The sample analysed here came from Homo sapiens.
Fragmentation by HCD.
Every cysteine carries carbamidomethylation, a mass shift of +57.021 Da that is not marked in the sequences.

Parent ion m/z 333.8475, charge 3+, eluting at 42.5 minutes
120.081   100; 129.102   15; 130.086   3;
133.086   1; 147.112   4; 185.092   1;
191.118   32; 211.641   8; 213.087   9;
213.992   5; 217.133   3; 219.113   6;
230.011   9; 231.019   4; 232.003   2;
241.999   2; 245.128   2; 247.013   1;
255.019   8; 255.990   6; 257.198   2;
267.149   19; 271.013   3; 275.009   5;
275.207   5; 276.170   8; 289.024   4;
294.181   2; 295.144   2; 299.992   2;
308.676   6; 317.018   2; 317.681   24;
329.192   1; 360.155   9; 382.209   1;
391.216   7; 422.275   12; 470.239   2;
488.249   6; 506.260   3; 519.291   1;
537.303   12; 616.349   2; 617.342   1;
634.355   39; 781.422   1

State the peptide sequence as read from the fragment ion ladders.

A neutral mass of 998.521 Da follows from the precursor at m/z 333.8475 with charge 3+.

y ladder as read from the C-terminus, with water plus a proton (19.018) as the base:
y1 147.112: +128.094 = K
y2 275.207: +128.095 = K
y3 422.275: +147.068 = F
y4 537.303: +115.028 = D
y5 634.355: +97.052 = P
y6 781.422: +147.067 = F
Mass difference, last y ion to MH+: 218.11 = tentatively A + F, order unknown

Combined: [218.11]FPDFKK. These steps give only the mass of each gap.

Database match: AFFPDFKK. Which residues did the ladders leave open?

AF weighs 218.106, for the gap of 218.11.
Calculated mass 998.523 Da; observed 998.521 Da.

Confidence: 0.99
Peak identities: 120.081 immonium F | 129.102 y1-H2O | 130.086 y1-NH3 | 147.112 y1 | 185.092 internal PD-CO | 191.118 a2 | 211.641 y3++ | 213.087 internal PD | 217.133 internal FP-CO | 219.113 b2 | 245.128 internal FP | 257.198 y2-H2O | 267.149 internal FF-CO | 275.207 y2 | 276.170 internal FK | 295.144 internal FF | 308.676 y5-H2O++ | 317.681 y5++ | 360.155 internal FPD | 382.209 y6-H2O++ | 391.216 y6++ | 422.275 y3 | 488.249 internal PDFK | 519.291 y4-H2O | 537.303 y4 | 616.349 y5-H2O | 634.355 y5 | 781.422 y6